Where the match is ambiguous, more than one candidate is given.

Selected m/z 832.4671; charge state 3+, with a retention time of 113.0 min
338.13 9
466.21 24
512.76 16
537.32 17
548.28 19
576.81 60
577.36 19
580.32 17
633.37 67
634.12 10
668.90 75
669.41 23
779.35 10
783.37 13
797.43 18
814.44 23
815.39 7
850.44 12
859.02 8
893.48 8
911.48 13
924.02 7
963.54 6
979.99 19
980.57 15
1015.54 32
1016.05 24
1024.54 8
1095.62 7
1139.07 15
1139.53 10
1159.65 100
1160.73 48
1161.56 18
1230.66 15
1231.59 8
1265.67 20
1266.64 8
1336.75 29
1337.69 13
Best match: [+304.2071]-DSLYAGIAGLAPVLAEIAQYR
Confidence: confident
Calculated mass: 2494.3756 Da; Precursor error: +1.5 ppm; Matched intensity: 81%; Bonds covered: 13 of 20; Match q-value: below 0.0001; Organism: Streptomyces formicae; Measured neutral mass: 2494.379 Da
Matched peaks: 1159.65 (y10), 668.90 (b11^2), 633.37 (b10^2), 576.81 (b9^2), 1160.73 (y10 iso1), 1015.54 (b18^2), 1336.75 (b11), 466.21 (y3), 814.44 (b14-18^2), 1265.67 (b10), 548.28 (b8^2), 979.99 (b17^2), 537.32 (y4), 580.32 (y10^2), 512.76 (b7^2), 1230.66 (y11), 1337.69 (b11 iso1), 783.37 (b4), 911.48 (b6), 850.44 (y7), 779.35 (y6), 338.13 (y2), 1266.64 (b10 iso1), 859.02 (b15^2), 1024.54 (b7), 1231.59 (y11 iso1), 893.48 (b6-18), 1095.62 (b8), 963.54 (y8)

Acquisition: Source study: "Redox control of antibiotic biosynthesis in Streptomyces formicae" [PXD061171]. The sample originates from Streptomyces formicae. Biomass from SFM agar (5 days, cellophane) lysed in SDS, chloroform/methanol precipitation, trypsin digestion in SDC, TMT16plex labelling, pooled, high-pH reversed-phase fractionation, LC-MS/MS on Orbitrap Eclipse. Protein cleavage by trypsin. Tandem mass spectra were obtained on Orbitrap Eclipse by means of CID fragmentation. Fragments were measured at unit resolution, so match them within 0.5 m/z.